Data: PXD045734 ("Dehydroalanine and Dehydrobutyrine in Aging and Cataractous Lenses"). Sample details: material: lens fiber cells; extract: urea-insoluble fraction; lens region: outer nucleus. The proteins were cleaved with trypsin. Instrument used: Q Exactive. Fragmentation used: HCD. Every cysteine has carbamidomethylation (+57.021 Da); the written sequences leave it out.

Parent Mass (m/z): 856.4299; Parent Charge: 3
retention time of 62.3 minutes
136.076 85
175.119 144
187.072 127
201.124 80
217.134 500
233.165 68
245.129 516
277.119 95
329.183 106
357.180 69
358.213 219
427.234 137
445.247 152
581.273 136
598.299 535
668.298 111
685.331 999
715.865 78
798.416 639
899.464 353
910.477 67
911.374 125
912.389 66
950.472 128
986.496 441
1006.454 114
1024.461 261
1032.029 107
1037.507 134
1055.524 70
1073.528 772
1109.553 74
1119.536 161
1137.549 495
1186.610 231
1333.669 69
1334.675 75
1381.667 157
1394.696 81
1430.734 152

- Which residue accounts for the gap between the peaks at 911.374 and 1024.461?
  The difference is 113.087, which corresponds to leucine or isoleucine (L/I), residue mass 113.084.

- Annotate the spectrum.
  175.119 y1 +R; 598.299 y4 +PYY; 685.331 y5 +S; 798.416 y6 +I; 899.464 y7 +T; 986.496 y8 +S; 1073.528 y9 +S; 1186.610 y10 +L; 1333.669 y11 +F; 1430.734 y12 +P; 715.865 y12^2; 187.072 b2 +GE; 357.180 b4 +GL; 911.374 b8; 1024.461 b9 +L; 1137.549 b10 +L; 1381.667 b12 +PF; 581.273 y4-17; 668.298 y5-17; 1055.524 y9-18; 1006.454 b9-18; 1119.536 b10-18; 329.183 a4; 1109.553 a10; 201.124 LS internal; 217.134 PF-28 internal; 245.129 PF internal; 277.119 FE internal; 358.213 LPF internal; 445.247 PFLS internal; 136.076 immonium Y; 1334.675 y11+i

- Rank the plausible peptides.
  GEGLFEYDLLPFLSSTISPYYR
Match probability: 0.99

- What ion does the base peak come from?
  The ion y5 gives the peak at m/z 685.331; it corresponds to the last 5 residues (SPYYR), charge 1+.

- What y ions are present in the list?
  y1, y4, y5, y6, y7, y8, y9, y10, y11 and y12.

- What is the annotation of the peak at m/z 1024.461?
  At m/z 1024.461 the ion is b9, which denotes the first 9 residues (GEGLFEYDL), charge 1+.

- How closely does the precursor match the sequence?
  The deviation from the calculated m/z of 856.4283 is +1.8 ppm.